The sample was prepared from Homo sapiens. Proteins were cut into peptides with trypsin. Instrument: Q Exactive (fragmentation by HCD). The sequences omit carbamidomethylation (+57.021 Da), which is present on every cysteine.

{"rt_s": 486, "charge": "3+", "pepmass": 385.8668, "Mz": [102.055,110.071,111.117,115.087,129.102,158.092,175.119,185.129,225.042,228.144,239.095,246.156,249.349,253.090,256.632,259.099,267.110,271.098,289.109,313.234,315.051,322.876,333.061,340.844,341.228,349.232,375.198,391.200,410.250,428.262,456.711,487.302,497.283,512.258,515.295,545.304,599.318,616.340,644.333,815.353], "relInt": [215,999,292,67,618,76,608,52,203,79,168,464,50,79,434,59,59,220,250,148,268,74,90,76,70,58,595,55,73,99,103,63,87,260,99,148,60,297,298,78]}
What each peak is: 175.119: y1, 246.156: y2, 375.198: y3, 512.258: y4, 256.632: y4^2+, 228.144: b2, 341.228: b3, 428.262: b4, 515.295: b5, 644.333: b6, 391.200: b7^2+, 158.092: y1-17, 410.250: b4-18, 497.283: b5-18, 313.234: a3, 616.340: a6, 185.129: AL internal, 267.110: Q[+0.9840]H internal, 110.071: imm H
Peptide candidates:
1. RALSSQ[+0.9840]HQ[+0.9840]AR (near certain, 99%)
Modifications: deamidation on Q6 and deamidation on Q8; Calculated monoisotopic mass: 1154.5792 Da; Matched intensity: 60%; Bonds covered: 8 of 9; Source protein: Endoplasmic reticulum chaperone BiP (HSPA5, P11021); Protein positions: 297-306; Species: Homo sapiens; Neutral mass: 1154.579 Da